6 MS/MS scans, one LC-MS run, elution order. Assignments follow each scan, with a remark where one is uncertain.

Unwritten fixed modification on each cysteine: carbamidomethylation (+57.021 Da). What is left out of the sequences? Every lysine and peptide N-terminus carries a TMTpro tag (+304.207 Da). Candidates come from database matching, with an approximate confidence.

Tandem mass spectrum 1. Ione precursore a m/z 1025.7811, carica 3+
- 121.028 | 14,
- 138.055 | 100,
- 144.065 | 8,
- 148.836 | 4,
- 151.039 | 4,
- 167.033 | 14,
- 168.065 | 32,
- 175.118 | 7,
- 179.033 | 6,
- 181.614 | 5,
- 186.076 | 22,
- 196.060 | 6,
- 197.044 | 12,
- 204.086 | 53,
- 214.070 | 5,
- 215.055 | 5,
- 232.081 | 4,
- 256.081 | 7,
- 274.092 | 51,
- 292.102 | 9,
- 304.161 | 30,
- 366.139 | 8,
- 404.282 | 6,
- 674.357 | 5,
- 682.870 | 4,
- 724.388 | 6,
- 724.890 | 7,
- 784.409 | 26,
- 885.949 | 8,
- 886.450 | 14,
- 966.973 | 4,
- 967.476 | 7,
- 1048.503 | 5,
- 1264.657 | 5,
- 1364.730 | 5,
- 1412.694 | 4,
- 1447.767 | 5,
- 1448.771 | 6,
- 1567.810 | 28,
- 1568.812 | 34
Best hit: VN[+1710.5977]VTVEDER [fairly high]
Matched intensity: 78%; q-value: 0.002; Order not fixed by the main ion series: N2-D7
Peak labels: 138.055 HexNAc fragment oxonium; 144.065 HexNAc fragment oxonium; 168.065 HexNAc-2H2O oxonium; 175.118 y1; 186.076 HexNAc-H2O oxonium; 204.086 HexNAc oxonium; 274.092 NeuAc-H2O oxonium; 292.102 NeuAc oxonium; 304.161 y2; 366.139 HexHexNAc oxonium; 404.282 b1; 682.870 Y0^2; 784.409 Y1^2; 885.949 Y2^2; 886.450 Y2^2 13C; 966.973 Y3^2; 967.476 Y3^2 13C; 1364.730 Y0; 1567.810 Y1; 1568.812 Y1 13C

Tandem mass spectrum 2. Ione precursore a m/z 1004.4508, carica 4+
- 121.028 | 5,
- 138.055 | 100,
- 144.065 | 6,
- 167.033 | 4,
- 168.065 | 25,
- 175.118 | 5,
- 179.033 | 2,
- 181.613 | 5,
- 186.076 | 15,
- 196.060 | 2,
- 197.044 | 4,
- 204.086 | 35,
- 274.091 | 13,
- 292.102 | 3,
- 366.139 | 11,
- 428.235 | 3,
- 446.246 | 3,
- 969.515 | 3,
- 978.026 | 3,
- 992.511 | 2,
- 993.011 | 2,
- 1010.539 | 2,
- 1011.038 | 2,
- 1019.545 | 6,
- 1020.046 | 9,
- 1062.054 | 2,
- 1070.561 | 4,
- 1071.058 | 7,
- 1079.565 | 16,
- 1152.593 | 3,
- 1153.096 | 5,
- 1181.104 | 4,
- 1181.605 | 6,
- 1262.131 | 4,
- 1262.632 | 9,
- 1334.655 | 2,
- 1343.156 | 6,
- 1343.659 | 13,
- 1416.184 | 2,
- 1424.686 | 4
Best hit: unassigned

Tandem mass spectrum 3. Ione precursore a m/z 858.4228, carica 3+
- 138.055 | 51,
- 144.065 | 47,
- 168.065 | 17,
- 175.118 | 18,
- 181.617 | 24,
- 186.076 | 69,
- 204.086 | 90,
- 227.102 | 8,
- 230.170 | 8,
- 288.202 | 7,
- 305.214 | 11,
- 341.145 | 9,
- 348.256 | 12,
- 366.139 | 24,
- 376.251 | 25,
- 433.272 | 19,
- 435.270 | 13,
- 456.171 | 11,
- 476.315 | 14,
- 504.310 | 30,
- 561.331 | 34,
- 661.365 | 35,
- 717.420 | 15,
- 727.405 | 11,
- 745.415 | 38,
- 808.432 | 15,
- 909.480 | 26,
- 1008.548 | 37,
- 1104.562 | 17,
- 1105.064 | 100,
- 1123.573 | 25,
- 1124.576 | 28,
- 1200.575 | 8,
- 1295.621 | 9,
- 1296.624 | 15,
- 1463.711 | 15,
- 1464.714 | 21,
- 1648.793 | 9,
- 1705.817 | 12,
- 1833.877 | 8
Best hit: AGAGPSPAGDDVTFPEFLR plus O-linked sugar of composition HexNAc1Hex1 (+365.132 Da), site not determined [fairly high]
Peak labels: 138.055 HexNAc fragment oxonium; 144.065 HexNAc fragment oxonium; 168.065 HexNAc-2H2O oxonium; 175.118 y1; 186.076 HexNAc-H2O oxonium; 204.086 HexNAc oxonium; 227.102 int. PE; 288.202 y2; 305.214 cleaved tag; 341.145 int. PAGD; 348.256 a1; 366.139 HexHexNAc oxonium; 376.251 b1; 433.272 b2; 435.270 y3; 456.171 int. PAGDD; 476.315 a3; 504.310 b3; 561.331 b4; 661.365 y5; 717.420 a6; 727.405 b6-H2O; 745.415 b6; 808.432 y6; 909.480 y7; 1008.548 y8; 1104.562 Y0^2; 1123.573 y9; 1124.576 y9 13C; 1200.575 b11; 1295.621 y11; 1463.711 y13; 1464.714 y13 13C

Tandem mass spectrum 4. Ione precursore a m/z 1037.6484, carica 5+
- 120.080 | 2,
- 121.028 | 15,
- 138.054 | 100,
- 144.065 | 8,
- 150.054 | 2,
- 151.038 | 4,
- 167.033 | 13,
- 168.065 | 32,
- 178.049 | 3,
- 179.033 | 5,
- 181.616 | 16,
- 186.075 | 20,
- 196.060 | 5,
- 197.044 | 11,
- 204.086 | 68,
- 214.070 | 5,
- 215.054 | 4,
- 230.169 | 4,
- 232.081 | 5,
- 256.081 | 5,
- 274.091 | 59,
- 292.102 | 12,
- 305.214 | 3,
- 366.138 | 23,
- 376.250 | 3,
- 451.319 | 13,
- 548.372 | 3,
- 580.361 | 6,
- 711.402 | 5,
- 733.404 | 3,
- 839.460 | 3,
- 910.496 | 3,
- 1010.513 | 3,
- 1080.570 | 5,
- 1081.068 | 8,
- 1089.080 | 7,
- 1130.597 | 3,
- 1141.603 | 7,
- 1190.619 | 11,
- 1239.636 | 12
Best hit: AFNSTLPTMAQMEK plus an N-glycan near 3007 Da; its composition is open [fairly high]
Peak labels: 120.080 imm F; 138.054 HexNAc fragment oxonium; 144.065 HexNAc fragment oxonium; 168.065 HexNAc-2H2O oxonium; 186.075 HexNAc-H2O oxonium; 204.086 HexNAc oxonium; 274.091 NeuAc-H2O oxonium; 292.102 NeuAc oxonium; 305.214 cleaved tag; 366.138 HexHexNAc oxonium; 376.250 b1; 451.319 y1; 580.361 y2; 711.402 y3; 839.460 y4; 910.496 y5; 1089.080 Y0^2; 1190.619 Y1^2; 1239.636 y8

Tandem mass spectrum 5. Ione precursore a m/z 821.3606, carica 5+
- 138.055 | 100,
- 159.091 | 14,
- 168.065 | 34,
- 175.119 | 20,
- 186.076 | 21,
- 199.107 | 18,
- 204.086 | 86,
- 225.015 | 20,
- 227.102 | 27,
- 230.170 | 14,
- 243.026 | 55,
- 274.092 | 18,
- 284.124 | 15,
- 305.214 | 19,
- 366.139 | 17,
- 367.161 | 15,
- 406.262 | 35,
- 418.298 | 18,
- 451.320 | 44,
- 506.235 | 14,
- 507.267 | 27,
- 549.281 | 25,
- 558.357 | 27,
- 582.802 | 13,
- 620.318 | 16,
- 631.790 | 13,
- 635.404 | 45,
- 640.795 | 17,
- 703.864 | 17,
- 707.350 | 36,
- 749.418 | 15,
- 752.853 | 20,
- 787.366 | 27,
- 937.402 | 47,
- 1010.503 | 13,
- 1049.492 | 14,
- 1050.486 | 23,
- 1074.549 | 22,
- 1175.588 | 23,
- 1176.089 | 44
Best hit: no reliable match

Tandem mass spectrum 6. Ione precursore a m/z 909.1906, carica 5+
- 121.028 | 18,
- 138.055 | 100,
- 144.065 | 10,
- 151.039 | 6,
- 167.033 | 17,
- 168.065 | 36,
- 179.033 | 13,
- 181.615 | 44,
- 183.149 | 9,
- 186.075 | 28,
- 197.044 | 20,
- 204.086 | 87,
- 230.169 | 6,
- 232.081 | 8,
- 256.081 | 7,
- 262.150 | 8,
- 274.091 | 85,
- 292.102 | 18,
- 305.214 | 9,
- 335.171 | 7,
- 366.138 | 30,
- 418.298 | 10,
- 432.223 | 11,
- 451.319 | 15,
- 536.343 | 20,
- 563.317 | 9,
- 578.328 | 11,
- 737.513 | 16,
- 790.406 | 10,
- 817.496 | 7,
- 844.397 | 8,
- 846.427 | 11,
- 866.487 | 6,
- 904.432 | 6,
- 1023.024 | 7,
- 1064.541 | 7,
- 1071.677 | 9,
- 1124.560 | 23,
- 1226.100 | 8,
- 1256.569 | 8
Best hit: LCPDCPLLAPLN[+2495.8679]DSR selected as M+1 [fairly high]
Matched intensity: 62%; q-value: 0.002; Order not fixed by the main ion series: P3-D4, C5-D13, S14-R15
Peak labels: 138.055 HexNAc fragment oxonium; 144.065 HexNAc fragment oxonium; 168.065 HexNAc-2H2O oxonium; 186.075 HexNAc-H2O oxonium; 204.086 HexNAc oxonium; 262.150 y2; 274.091 NeuAc-H2O oxonium; 292.102 NeuAc oxonium; 305.214 cleaved tag; 366.138 HexHexNAc oxonium; 418.298 b1; 578.328 b2; 790.406 b4; 1023.024 Y0^2; 1124.560 Y1^2; 1226.100 Y2^2

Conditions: This sample is of Homo sapiens origin. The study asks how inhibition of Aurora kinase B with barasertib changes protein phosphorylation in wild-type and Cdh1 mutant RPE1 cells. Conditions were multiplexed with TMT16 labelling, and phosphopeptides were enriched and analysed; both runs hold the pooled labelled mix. Sample conditions: strain: RPE1; material: cells; tmt mix: wild type and Cdh1 mutant, barasertib and untreated. Proteolysis: trypsin. Setup: Orbitrap Eclipse, HCD.